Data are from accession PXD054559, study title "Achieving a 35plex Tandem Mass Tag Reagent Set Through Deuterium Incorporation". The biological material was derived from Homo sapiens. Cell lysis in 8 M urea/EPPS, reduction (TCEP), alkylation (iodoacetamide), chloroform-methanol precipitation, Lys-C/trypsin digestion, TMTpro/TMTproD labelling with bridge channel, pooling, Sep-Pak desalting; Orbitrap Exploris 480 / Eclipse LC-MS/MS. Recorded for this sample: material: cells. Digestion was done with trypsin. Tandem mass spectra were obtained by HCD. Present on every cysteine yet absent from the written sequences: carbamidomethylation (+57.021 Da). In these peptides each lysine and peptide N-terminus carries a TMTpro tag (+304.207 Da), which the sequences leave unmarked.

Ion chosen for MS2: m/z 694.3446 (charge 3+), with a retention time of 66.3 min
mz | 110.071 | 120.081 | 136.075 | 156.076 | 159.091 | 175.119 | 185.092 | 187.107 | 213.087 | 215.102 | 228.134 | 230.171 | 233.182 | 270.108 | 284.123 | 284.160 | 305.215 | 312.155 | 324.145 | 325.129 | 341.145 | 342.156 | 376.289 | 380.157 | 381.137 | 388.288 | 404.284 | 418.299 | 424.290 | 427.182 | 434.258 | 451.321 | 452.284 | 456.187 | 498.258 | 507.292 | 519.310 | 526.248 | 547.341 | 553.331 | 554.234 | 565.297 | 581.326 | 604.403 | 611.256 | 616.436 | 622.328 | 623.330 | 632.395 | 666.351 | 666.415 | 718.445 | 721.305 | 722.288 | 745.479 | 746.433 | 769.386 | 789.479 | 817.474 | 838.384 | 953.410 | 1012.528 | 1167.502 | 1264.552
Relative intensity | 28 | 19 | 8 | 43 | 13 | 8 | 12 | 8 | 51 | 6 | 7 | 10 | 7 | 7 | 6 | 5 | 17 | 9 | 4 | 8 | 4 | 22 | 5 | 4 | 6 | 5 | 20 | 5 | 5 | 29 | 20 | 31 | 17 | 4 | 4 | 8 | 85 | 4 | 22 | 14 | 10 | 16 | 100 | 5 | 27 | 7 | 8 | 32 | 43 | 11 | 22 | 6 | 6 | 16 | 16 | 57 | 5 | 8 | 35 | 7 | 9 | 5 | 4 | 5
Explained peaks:
mz,ion
156.076,y1
342.156,y2
554.234,y4
611.256,y5
838.384,y7
953.410,y8
1167.502,y10
1264.552,y11
404.284,b1
519.310,b2
632.395,b3
746.433,b4
817.474,b5
324.145,y2-18
721.305,y6-18
722.288,y6-17
1012.528,b7-17
376.289,a1
604.403,a3
718.445,a4
789.479,a5
185.092,int(PD-28)
187.107,int(DV-28)
213.087,int(PD)
215.102,int(DV)
228.134,int(IN)
270.108,int(GPD)
284.123,int(APD)
312.155,int(PDV)
427.182,int(PDVD)
456.187,int(GPDW)
526.248,int(PDVDV)
110.071,immonium H
159.091,immonium W
305.215,whole tag
Candidates:
1. VDINAPDVDVQGPDWH (0.99)
Modifications: only the fixed ones
Molecular formula: C86[13C]7H138N22[15N]2O30
Protein: Neuroblast differentiation-associated protein AHNAK (AHNAK, Q09666)
Precursor neutral mass: 2080.012 Da
Cleavage: one end was not made by the enzyme
Residues whose order the peaks leave open: D7-V8, V10-Q11, P13-D14